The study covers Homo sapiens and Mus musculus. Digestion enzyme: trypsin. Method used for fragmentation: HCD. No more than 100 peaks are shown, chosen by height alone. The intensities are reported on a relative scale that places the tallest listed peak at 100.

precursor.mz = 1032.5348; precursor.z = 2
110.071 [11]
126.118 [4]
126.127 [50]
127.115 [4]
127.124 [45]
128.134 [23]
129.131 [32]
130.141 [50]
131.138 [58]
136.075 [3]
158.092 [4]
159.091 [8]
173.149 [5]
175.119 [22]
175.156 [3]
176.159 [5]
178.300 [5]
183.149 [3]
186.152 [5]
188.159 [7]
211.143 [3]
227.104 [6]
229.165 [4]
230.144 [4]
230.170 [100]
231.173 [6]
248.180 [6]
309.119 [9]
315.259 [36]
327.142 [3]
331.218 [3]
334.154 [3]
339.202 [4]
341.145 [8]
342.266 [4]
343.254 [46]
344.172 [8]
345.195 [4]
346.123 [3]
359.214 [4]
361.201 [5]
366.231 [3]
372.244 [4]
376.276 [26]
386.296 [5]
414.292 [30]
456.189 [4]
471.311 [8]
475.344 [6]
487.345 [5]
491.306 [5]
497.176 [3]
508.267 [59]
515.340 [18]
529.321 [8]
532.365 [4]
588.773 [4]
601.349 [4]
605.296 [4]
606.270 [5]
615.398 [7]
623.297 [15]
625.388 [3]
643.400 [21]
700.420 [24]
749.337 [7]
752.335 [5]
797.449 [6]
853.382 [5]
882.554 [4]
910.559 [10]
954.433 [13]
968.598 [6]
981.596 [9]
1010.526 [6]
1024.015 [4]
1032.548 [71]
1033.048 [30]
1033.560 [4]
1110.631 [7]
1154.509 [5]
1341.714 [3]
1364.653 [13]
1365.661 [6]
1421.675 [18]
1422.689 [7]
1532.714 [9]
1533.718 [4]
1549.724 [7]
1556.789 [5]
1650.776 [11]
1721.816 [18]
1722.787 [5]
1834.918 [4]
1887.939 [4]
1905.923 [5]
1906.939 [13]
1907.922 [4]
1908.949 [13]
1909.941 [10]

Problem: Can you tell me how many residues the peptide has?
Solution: Peptide length = 16 residues.

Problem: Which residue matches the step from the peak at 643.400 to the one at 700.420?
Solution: Gap: 57.020 | Match: glycine (G) | Residue mass: 57.021

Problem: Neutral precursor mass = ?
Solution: It is 2063.055 Da, since (m/z − 1.00728) × 2 gives that value.

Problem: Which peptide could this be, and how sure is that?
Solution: {"[TMT6plex]-IATQGPLAETTEDFWR": "confident, 99%"}

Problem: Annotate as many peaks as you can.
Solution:
- 230.17: cleaved tag
- 508.27: y3
- 131.14: reporter
- 130.14: reporter
- 126.13: reporter
- 343.25: b1
- 127.12: reporter
- 315.26: a1
- 129.13: reporter
- 414.29: b2
- 700.42: b5
- 128.13: reporter
- 175.12: y1
- 643.40: b4
- 1421.68: y12
- 1721.82: y15
- 515.34: b3
- 623.30: y4
- 954.43: y7
- 1364.65: y11
- 1650.78: y14
- 910.56: b7
- 1532.71: y13-NH3
- 981.60: b8
- 159.09: imm W
- 344.17: y2-NH3
- 1422.69: y12 iso1
- 1110.63: b9
- 1549.72: y13
- 1365.66: y11 iso1
- 231.17: cleaved tag iso1
- 606.27: y4-NH3
- 487.35: a3
- 361.20: y2
- 386.30: a2
- 1154.51: y9
- 853.38: y6
- 752.34: y5
- 1556.79: b13
- 1024.02: precursor-NH3++
- 158.09: y1-NH3
- 339.20: internal-GPLA
- 1533.72: y13-NH3 iso1
- 126.12: reporter
- 211.14: internal-PL
- 346.12: internal-TED
- 334.15: internal-FW
- 183.15: internal-PL-CO
- 625.39: b4-H2O

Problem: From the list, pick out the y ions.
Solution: y1, y2, y3, y4, y5, y6, y7, y9, y11, y12, y13, y14 and y15.